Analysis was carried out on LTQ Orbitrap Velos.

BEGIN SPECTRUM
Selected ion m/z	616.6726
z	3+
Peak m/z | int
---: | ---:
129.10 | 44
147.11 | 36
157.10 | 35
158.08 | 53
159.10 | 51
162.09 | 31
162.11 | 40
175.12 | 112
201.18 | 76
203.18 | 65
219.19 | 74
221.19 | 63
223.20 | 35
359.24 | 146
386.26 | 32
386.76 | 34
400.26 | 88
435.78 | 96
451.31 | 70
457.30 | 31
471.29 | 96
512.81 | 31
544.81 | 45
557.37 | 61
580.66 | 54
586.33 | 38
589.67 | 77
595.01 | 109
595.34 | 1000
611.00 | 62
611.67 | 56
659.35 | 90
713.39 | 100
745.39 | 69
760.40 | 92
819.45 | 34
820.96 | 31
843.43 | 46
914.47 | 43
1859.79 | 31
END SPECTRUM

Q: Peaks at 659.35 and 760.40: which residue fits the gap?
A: Delta = 101.05; match: threonine (T) (residue mass 101.05).

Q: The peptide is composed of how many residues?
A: Peptide length = 14 residues.

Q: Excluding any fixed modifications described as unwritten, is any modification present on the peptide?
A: Yes. To be listed: an iTRAQ 8-plex tag on the N-terminus and oxidation on M7.

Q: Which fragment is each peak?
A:
m/z 175.12: y1
m/z 359.24: y3
m/z 400.26: b4++
m/z 435.78: b5++
m/z 471.29: b6++
m/z 544.81: b7++
m/z 557.37: b2-NH3
m/z 586.33: b8-H2O++
m/z 595.34: b8++
m/z 611.00: precursor-NH3+++
m/z 659.35: y6
m/z 745.39: b11++
m/z 760.40: y7
m/z 843.43: y8-CH4SO
m/z 914.47: y9-CH4SO

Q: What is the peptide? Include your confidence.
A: [iTRAQ8plex]-RIPQAAM[Oxidation]TNADLAR [near certain, 99%]

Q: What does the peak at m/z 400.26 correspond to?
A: m/z 400.26 is due to b4++, that is, the first 4 residues (RIPQ), charge 2+.